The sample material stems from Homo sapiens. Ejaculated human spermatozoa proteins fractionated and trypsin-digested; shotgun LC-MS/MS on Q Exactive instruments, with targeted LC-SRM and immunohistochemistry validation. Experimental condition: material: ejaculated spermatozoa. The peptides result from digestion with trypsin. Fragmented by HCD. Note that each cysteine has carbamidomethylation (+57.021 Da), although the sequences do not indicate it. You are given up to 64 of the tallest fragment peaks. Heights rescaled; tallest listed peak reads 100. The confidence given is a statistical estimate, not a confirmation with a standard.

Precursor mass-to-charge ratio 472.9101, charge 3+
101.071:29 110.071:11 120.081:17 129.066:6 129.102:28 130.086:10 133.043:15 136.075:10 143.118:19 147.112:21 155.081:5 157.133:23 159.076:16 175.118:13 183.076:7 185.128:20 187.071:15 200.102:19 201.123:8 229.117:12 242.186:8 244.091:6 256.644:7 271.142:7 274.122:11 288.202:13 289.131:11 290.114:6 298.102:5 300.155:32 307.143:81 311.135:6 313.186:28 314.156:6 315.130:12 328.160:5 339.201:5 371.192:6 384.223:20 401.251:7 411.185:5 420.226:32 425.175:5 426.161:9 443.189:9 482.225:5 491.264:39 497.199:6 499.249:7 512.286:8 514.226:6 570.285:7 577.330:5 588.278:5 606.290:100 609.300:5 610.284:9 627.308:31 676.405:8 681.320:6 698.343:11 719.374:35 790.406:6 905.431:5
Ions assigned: imm Q at 101.07; y1-18 at 129.10; y1-17 at 130.09; imm C(cam) at 133.04; y1 at 147.11; a2 at 157.13; internal DA-28 at 159.08; b2 at 185.13; internal DA at 187.07; internal AQ at 200.10; internal LD-28 at 201.12; internal LD at 229.12; internal QD at 244.09; internal LC at 274.12; y2-18 at 289.13; y2-17 at 290.11; internal DAL at 300.16; y2 at 307.14; b3 at 313.19; internal AQD at 315.13; internal QAQ at 328.16; internal ALDA at 371.19; b4 at 384.22; y3 at 420.23; internal QAQD at 443.19; y4 at 491.26; b5 at 512.29; y5-18 at 588.28; y5 at 606.29; b6-18 at 609.30; b6-17 at 610.28; b6 at 627.31; b7-17 at 681.32; b7 at 698.34; y6 at 719.37; y7 at 790.41; y8 at 905.43
ID: LAQAQDALDALCK
Probability: 99%
PTMs: only the fixed ones
Molecular formula: C59H101N17O21S
Explained intensity: 77%
Protein: Tektin-2 (TEKT2, Q9UIF3)
Residues: 356-368
Organism: Homo sapiens